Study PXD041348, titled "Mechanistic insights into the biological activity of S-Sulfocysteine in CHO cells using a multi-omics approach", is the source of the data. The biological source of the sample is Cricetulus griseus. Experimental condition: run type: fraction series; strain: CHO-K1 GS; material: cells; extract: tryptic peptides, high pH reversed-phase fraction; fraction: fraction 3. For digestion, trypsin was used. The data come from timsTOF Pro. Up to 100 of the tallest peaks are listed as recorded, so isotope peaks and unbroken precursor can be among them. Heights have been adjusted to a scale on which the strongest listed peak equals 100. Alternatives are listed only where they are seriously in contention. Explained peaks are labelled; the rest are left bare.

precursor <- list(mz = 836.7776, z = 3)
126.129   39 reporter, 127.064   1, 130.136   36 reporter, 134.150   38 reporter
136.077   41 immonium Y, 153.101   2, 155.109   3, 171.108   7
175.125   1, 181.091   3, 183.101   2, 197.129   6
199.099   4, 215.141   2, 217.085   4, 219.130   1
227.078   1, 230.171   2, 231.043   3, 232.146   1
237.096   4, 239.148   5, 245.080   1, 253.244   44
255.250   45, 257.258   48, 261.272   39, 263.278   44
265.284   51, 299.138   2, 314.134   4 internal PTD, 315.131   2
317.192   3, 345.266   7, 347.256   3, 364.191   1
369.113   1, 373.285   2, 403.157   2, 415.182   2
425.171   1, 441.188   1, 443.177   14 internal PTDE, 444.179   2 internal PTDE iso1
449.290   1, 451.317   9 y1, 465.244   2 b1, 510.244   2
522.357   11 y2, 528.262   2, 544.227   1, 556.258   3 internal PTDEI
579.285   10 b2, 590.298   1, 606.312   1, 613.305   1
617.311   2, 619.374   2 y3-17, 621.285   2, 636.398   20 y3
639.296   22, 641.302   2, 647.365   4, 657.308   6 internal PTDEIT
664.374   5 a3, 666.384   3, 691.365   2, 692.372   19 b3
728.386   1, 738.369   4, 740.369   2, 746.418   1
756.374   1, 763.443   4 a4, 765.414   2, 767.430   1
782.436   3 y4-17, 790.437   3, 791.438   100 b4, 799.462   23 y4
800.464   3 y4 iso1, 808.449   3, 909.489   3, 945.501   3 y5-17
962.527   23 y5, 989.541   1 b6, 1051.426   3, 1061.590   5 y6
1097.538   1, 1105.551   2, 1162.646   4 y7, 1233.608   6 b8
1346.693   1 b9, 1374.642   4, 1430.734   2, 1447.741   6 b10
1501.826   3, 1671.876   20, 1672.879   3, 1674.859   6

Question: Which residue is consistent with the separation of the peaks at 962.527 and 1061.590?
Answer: Subtraction gives 99.063, which matches the residue mass of valine (V) (99.068).

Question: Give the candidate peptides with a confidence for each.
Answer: [TMTpro]-C[Carbamidomethyl]NLVPTDEITVYYNAK[TMTpro] (0.99)

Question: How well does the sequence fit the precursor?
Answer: The calculated m/z equals 836.7815; accordingly, the error equals -4.7 ppm.

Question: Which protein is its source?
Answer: Isoleucine--tRNA ligase, cytoplasmic (Iars1, G3HP24), residues 1001 to 1016.

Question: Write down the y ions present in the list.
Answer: y1, y2, y3, y4, y5, y6 and y7.

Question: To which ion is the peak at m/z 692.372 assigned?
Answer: The signal at m/z 692.372 is annotated b3: the first 3 residues (CNL), charge 1+.